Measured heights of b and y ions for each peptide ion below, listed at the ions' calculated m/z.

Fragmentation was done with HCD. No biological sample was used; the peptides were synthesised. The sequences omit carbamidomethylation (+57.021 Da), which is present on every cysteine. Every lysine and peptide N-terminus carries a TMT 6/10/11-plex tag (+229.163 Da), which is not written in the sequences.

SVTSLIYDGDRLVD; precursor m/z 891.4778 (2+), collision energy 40
m=134.045 i=1 <y1>
m=233.113 i=4 <y2>
m=317.202 i=57 <b1>
m=416.271 i=30 <b2>
m=502.298 i=42 <y4>
m=517.318 i=24 <b3>
m=604.350 i=46 <b4>
m=617.325 i=2 <y5>
m=674.347 i=100 <y6>
m=717.434 i=47 <b5>
m=718.883 i=22 <b11 2+>
m=775.425 i=6 <b12 2+>
m=789.374 i=5 <y7>
m=824.959 i=5 <b13 2+>
m=830.518 i=35 <b6>
m=952.437 i=8 <y8>
m=993.582 i=5 <b7>
m=1065.521 i=4 <y9>
m=1108.609 i=15 <b8>
m=1165.630 i=2 <b9>
m=1178.605 i=3 <y10>
m=1265.637 i=6 <y11>
m=1280.657 i=5 <b10>
m=1366.685 i=8 <y12>
m=1465.753 i=5 <y13>

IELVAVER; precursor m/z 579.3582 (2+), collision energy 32
m=175.119 i=100 <y1>
m=304.162 i=5 <y2>
m=343.254 i=26 <b1>
m=403.230 i=3 <y3>
m=472.297 i=34 <b2>
m=474.267 i=9 <y4>
m=573.336 i=12 <y5>
m=585.381 i=51 <b3>
m=684.449 i=60 <b4>
m=686.420 i=29 <y6>
m=755.486 i=90 <b5>
m=815.462 i=47 <y7>
m=854.555 i=37 <b6>
m=983.597 i=37 <b7>

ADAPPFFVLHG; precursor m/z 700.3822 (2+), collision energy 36
m=213.098 i=100 <y2>
m=301.207 i=5 <b1>
m=326.182 i=19 <y3>
m=416.234 i=36 <b2>
m=425.251 i=3 <y4>
m=487.271 i=47 <b3>
m=572.319 i=1 <y5>
m=584.324 i=18 <b4>
m=681.377 i=1 <b5>
m=828.445 i=53 <b6>
m=913.493 i=2 <y8>
m=975.514 i=38 <b7>
m=1074.582 i=22 <b8>
m=1187.666 i=11 <b9>

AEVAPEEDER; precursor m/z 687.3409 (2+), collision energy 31
m=175.119 i=18 <y1>
m=301.207 i=9 <b1>
m=304.162 i=100 <y2>
m=419.188 i=7 <y3>
m=430.250 i=15 <b2>
m=529.318 i=17 <b3>
m=548.231 i=7 <y4>
m=600.355 i=36 <b4>
m=774.326 i=10 <y6>
m=826.451 i=13 <b6>
m=845.364 i=10 <y7>
m=944.432 i=10 <y8>
m=955.493 i=9 <b7>
m=1070.520 i=75 <b8>
m=1073.475 i=9 <y9>
m=1199.563 i=11 <b9>

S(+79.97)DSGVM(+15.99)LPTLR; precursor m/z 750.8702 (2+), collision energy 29
m=175.119 i=91 <y1>
m=288.203 i=19 <y2>
m=389.251 i=5 <y3>
m=397.169 i=50 <b1>
m=486.303 i=89 <y4>
m=512.195 i=100 <b2>
m=599.228 i=11 <b3>
m=599.388 i=28 <y5>
m=656.249 i=10 <b4>
m=746.423 i=15 <y6>
m=755.317 i=34 <b5>
m=902.353 i=19 <b6>
m=902.513 i=13 <y8>
m=989.545 i=51 <y9>
m=1015.437 i=30 <b7>
m=1104.572 i=24 <y10>

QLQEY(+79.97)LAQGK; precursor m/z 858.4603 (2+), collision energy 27
m=358.229 i=100 <b1>
m=376.276 i=47 <y1>
m=433.297 i=81 <y2>
m=471.313 i=73 <b2>
m=561.356 i=37 <y3>
m=599.371 i=46 <b3>
m=632.393 i=36 <y4>
m=728.414 i=35 <b4>
m=745.477 i=18 <y5>
m=971.444 i=17 <b5>
m=988.507 i=25 <y6>
m=1084.528 i=14 <b6>
m=1117.549 i=16 <y7>
m=1155.565 i=15 <b7>
m=1283.623 i=21 <b8>
m=1340.645 i=8 <b9>
m=1358.692 i=37 <y9>

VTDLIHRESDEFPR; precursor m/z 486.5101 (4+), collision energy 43
m=175.119 i=21 <y1>
m=272.172 i=21 <y2>
m=329.239 i=15 <b1>
m=391.520 i=5 <y9 3+>
m=419.240 i=13 <y3>
m=430.286 i=9 <b2>
m=518.246 i=5 <y8 2+>
m=545.313 i=100 <b3>
m=548.283 i=19 <y4>
m=586.776 i=35 <y9 2+>
m=643.318 i=12 <y10 2+>
m=658.397 i=20 <b4>
m=663.310 i=2 <y5>
m=698.375 i=6 <b10 2+>
m=750.342 i=2 <y6>
m=762.896 i=2 <b11 2+>
m=771.481 i=4 <b5>
m=879.384 i=6 <y7>

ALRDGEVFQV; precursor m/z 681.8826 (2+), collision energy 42
m=118.086 i=9 <y1>
m=246.145 i=5 <y2>
m=301.207 i=19 <b1>
m=371.724 i=8 <b5 2+>
m=393.213 i=2 <y3>
m=414.291 i=11 <b2>
m=436.245 i=100 <b6 2+>
m=485.780 i=25 <b7 2+>
m=559.314 i=23 <b8 2+>
m=570.393 i=4 <b3>
m=623.343 i=11 <b9 2+>
m=685.419 i=5 <b4>
m=742.441 i=2 <b5>
m=871.484 i=41 <b6>
m=970.552 i=12 <b7>
m=1062.558 i=4 <y9>
m=1117.620 i=5 <b8>

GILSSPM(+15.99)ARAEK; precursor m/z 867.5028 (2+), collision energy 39
m=287.192 i=100 <b1>
m=376.276 i=42 <y1>
m=400.276 i=92 <b2>
m=505.318 i=17 <y2>
m=513.360 i=58 <b3>
m=576.355 i=30 <y3>
m=600.392 i=49 <b4>
m=687.424 i=36 <b5>
m=732.457 i=8 <y4>
m=803.494 i=19 <y5>
m=1158.650 i=13 <b9>
m=1358.730 i=3 <b11>

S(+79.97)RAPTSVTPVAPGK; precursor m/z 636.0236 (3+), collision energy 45
m=265.679 i=20 <y3 2+>
m=277.138 i=3 <b2 2+>
m=301.197 i=1 <y4 2+>
m=312.657 i=2 <b3 2+>
m=376.276 i=34 <y1>
m=433.297 i=44 <y2>
m=455.223 i=3 <b6 2+>
m=504.757 i=1 <b7 2+>
m=530.350 i=100 <y3>
m=601.387 i=35 <y4>
m=700.456 i=4 <y5>
m=797.508 i=6 <y6>